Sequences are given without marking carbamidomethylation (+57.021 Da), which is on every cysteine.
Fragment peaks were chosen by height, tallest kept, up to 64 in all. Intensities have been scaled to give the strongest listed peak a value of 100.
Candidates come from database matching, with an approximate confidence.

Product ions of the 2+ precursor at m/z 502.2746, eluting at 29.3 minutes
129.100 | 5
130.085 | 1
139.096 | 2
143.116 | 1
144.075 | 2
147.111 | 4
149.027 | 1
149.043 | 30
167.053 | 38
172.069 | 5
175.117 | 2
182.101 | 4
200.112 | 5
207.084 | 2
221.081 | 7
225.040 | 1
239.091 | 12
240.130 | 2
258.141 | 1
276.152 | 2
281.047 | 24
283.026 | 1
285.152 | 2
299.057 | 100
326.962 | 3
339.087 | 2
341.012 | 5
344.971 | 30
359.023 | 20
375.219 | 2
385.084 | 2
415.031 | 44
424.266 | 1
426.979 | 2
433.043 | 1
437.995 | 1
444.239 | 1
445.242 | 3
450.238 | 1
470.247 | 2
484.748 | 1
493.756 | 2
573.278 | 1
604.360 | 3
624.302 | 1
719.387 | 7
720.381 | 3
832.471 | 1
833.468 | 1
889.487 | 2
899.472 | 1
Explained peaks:
ion	m/z
y1	147.111
y2	276.152
y3	375.219
y5	604.360
y6	719.387
y7	832.471
y8	889.487
b2	172.069
b3	285.152
y1-H2O	129.100
y1-NH3	130.085
y2-H2O	258.141
a2	144.075
precursor-NH3 2+	493.756
y7 iso1	833.468
Sequences that fit:
- NGLDTKVEK	90%
Mods: none
Monoisotopic mass: 1002.5346 Da
Mass error: +0.1 ppm
Matched intensity: 10%
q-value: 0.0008
Measured neutral mass: 1002.535 Da
Stretches of unproven order: T5-K6

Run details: RNA-centric pull-down of plant proteins with RNA fragment baits; proteomic LC-MS/MS on an Orbitrap Exploris 480. Protease: trypsin. The spectra come from Orbitrap Exploris 480, and fragmentation was by HCD.